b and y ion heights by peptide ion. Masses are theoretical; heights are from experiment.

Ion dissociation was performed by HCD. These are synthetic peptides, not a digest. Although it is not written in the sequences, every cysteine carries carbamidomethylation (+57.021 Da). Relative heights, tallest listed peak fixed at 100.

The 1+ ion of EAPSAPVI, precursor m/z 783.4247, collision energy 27
201.087 3 b2+
231.170 4 y2+
298.140 3 b3+
328.223 100 y3+
385.172 4 b4+
399.260 13 y4+
456.209 23 b5+
553.262 4 b6+
583.345 53 y6+
652.330 4 b7+

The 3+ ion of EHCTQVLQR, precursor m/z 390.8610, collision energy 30
175.119 26 y1+
208.634 6 y3++
267.109 18 b2+
303.178 48 y2+
328.626 2 b5++
416.262 100 y3+
427.139 15 b3+
515.330 44 y4+
528.187 8 b4+
643.389 2 y5+
656.246 13 b5+
755.314 4 b6+

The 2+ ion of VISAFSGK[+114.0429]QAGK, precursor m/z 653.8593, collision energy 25
147.113 5 y1+
204.134 11 y2+
213.160 33 b2+
275.171 8 y3+
300.192 11 b3+
371.229 7 b4+
403.230 4 y4+
468.749 11 y8++
504.267 5 y9++
518.297 7 b5+
547.783 70 y10++
604.325 17 y11++
645.368 14 y5+
702.389 23 y6+
789.421 51 y7+
936.490 42 y8+
1094.559 100 y10+
1103.584 9 b10+

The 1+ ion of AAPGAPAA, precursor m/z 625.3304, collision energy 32
161.092 1 y2+
240.134 4 b3+
258.145 100 y3+
297.156 17 b4+
329.182 8 y4+
368.193 20 b5+
386.203 1 y5+
465.246 4 b6+
483.256 67 y6+

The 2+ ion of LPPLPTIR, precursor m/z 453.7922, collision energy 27
175.119 2 y1+
211.144 20 b2+
308.197 3 b3+
348.724 7 y6++
397.250 95 y7++
421.281 1 b4+
486.303 13 y4+
599.388 3 y5+
696.440 100 y6+
793.493 4 y7+